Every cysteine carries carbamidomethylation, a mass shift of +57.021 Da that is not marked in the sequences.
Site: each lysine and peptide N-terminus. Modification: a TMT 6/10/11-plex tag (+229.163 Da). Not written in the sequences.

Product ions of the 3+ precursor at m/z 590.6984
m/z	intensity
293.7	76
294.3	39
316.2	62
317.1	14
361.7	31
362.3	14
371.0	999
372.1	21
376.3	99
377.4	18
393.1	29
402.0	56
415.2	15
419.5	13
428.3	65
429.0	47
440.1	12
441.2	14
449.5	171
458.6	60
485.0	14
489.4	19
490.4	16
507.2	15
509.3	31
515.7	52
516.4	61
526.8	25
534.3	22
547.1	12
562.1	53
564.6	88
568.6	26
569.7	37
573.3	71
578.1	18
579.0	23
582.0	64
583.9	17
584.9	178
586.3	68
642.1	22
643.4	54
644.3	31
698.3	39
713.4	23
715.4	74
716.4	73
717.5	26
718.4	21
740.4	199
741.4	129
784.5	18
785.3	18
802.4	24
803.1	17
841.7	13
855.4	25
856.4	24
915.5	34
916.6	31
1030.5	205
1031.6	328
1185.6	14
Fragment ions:
mz,ion
376.3,y1 +K
586.3,y3 +PL
293.7,y3++
643.4,y4 +G
740.4,y5 +P
371.0,y5++
855.4,y6 +D
428.3,y6++
715.4,b5
802.4,b6 +S
915.5,b7 +L
1030.5,b8 +D
515.7,b8++
564.6,b9++ +P
449.5,b7-H2O++
584.9,precursor-H2O+++
377.4,y1 13C
Candidate sequences: {"ATLTVSLDPGPLK": 0.99}
Modifications: only the fixed ones | Chemical formula: C75[13C]8H142N16[15N]2O23 | Matched intensity: 58% | Bonds covered: 7 of 12 | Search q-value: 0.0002 | Measured neutral mass: 1769.073 Da | Order taken from the database: A1-V5, P11-L12

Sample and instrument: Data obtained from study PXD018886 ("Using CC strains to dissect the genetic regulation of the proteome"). The sample comes from Mus musculus. Recorded for this sample: material: liver; strain: Collaborative Cross inbred strains (mixed); mixed: 10 Collaborative Cross mice of both sexes plus pooled reference channel. The protease used was trypsin. The mass spectrometer used was Orbitrap Fusion Lumos, with CID as the fragmentation method. Expect fragment mass errors of up to 0.5 m/z.